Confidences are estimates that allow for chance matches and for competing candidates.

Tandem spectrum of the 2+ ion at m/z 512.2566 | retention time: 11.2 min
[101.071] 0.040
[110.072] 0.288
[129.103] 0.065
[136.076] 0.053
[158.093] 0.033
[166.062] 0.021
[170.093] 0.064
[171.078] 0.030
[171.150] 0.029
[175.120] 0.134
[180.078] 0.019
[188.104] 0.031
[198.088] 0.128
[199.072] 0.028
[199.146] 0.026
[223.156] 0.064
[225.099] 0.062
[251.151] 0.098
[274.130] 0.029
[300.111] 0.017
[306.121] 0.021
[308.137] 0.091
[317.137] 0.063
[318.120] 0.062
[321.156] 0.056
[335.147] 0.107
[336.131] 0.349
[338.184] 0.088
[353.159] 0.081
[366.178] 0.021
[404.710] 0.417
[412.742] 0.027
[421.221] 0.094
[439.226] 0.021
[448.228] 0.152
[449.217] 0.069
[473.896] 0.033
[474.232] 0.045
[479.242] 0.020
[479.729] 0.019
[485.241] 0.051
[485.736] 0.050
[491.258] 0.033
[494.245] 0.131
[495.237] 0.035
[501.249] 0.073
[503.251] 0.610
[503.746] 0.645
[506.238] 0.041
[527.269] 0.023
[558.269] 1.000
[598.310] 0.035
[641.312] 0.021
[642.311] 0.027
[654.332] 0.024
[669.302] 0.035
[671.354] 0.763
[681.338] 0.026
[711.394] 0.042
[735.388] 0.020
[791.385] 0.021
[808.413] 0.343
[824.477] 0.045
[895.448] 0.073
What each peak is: [(175.12, "y1"), (338.18, "y2"), (501.25, "y3"), (558.27, "y4"), (671.35, "y5"), (808.41, "y6"), (404.71, "y6(2+)"), (895.45, "y7"), (448.23, "y7(2+)"), (353.16, "b3"), (158.09, "y1-17"), (321.16, "y2-17"), (654.33, "y5-17"), (791.39, "y6-17"), (439.23, "y7-18(2+)"), (198.09, "b2-18"), (199.07, "b2-17"), (335.15, "b3-18"), (336.13, "b3-17"), (449.22, "b4-17"), (506.24, "b5-17"), (669.30, "b6-17"), (101.07, "a1"), (188.10, "a2"), (503.25, "precursor-18(2+)"), (503.75, "precursor-17(2+)"), (223.16, "internal HL-28"), (225.10, "internal SH"), (251.15, "internal HL"), (110.07, "immonium H"), (136.08, "immonium Y")]
Match: QSHLGYYR, 99%
Chemical formula: C46H66N14O13
Monoisotopic mass: 1022.4934 Da
Error: +5.1 ppm
Intensity explained: 82%
Backbone bonds with an ion: 7 of 7
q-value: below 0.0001
Protein: GAF domain protein (DVU_1682, Q72BF4)
Location: 79-86
Precursor neutral mass: 1022.499 Da
Order not fixed by the main ion series: none

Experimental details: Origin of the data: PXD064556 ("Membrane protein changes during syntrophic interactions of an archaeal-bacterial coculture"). The study's record names Nitratidesulfovibrio vulgaris str. Hildenborough and Methanococcus maripaludis S2. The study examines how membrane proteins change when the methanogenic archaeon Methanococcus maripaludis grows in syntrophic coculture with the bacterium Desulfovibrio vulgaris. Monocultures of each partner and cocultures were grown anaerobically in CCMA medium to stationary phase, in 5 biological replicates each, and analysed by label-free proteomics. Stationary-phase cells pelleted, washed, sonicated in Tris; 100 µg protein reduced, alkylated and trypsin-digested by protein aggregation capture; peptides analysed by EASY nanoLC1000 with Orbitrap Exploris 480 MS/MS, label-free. The sample: material: whole cells; medium: CCMA medium, anaerobic, 37 °C; time: stationary phase. For digestion, trypsin was used. Precursors were fragmented using HCD; instrument: Orbitrap Exploris 480.